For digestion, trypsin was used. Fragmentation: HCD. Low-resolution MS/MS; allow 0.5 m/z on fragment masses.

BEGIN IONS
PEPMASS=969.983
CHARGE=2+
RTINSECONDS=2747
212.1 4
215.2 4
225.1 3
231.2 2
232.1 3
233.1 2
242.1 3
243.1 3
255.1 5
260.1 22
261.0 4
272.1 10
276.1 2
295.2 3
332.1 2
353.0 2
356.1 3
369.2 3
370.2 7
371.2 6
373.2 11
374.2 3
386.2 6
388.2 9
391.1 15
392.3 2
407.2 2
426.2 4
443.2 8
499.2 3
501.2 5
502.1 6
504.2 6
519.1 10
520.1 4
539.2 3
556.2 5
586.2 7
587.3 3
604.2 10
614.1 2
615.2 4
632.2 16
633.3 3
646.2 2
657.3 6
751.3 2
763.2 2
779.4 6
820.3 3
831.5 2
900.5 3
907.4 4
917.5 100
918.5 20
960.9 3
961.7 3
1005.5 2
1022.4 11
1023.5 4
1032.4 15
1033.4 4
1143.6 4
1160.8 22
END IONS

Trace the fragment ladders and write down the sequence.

The precursor's neutral mass is 1937.951 Da, given m/z 969.983 and charge 2+.

We read the y series from the C-terminus, starting from water plus a proton (19.018):
y2 272.1: +253.1 = perhaps P + R (order unknown)
y3 386.2: +114.1 = N
y4 499.2: +113.0 = L/I
y5 586.2: +87.0 = S
y6 657.3: +71.1 = A
y7 820.3: +163.0 = Y
y8 917.5: +97.2 = P
y9 1032.4: +114.9 = D
From the last y ion to the whole peptide (MH+): 906.6 = unidentified residues

Start at 1.007 (a proton) and follow the b series from the N-terminus:
b2 260.1: +259.1 = perhaps C(+57.02) + V, or K/Q + M (order unknown)
b3 388.2: +128.1 = K/Q
b4 519.1: +130.9 = M
b5 632.2: +113.1 = L/I
b6 779.4: +147.2 = F
b7 907.4: +128.0 = K/Q
b8 1022.4: +115.0 = D

Together the steps give [259.1](K/Q)MLF(K/Q)DPYASLN[253.1], with each open stretch written as its mass. L stands for leucine or isoleucine, which have the same mass.

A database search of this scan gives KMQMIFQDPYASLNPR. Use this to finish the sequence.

259.1 = KM (calculated 259.135)
253.1 = PR (calculated 253.154)
The peptide's calculated mass is 1937.949 Da.

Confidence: high, 99%
Fragment annotation: 272.1 = y2, 386.2 = y3, 499.2 = y4, 586.2 = y5, 657.3 = y6, 820.3 = y7, 917.5 = y8, 1032.4 = y9, 260.1 = b2, 388.2 = b3, 519.1 = b4, 632.2 = b5, 779.4 = b6, 907.4 = b7, 1022.4 = b8, 255.1 = y2-17, 369.2 = y3-17, 900.5 = y8-17, 1143.6 = y10-17, 242.1 = b2-18, 243.1 = b2-17, 370.2 = b3-18, 501.2 = b4-18, 502.1 = b4-17, 615.2 = b5-17, 1005.5 = b8-17, 232.1 = a2, 604.2 = a5, 751.3 = a6, 960.9 = p-18^2, 520.1 = b4 iso1, 587.3 = y5 iso1, 633.3 = b5 iso1, 918.5 = y8 iso1, 1023.5 = b8 iso1, 1033.4 = y9 iso1